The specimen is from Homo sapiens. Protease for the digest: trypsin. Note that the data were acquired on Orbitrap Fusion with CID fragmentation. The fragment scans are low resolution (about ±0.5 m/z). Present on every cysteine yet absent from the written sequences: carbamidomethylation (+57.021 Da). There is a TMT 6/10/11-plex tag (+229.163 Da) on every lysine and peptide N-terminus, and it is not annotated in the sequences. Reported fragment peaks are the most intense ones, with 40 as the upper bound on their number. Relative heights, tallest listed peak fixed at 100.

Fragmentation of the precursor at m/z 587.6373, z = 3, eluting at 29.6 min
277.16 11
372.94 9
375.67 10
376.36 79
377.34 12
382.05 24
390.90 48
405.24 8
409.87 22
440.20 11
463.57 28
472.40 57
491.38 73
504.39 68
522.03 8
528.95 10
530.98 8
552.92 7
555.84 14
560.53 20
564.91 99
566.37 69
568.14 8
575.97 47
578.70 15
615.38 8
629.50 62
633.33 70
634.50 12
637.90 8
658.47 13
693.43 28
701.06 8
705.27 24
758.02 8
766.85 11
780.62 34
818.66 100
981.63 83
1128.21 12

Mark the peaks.
376.36 y1 | 504.39 y2 | 633.33 y3 | 780.62 y4 | 390.90 y4(2+) | 472.40 y5(2+) | 528.95 y6(2+) | 705.27 b4 | 818.66 b5 | 409.87 b5(2+) | 981.63 b6 | 491.38 b6(2+) | 564.91 b7(2+) | 629.50 b8(2+) | 615.38 y3-H2O | 555.84 b7-H2O(2+) | 634.50 y3 iso1

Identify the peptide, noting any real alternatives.
  M[Oxidation]AQELYM[Oxidation]EQK | very high

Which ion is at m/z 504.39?
Identity of m/z 504.39: y2 - the last 2 residues (QK), charge 1+.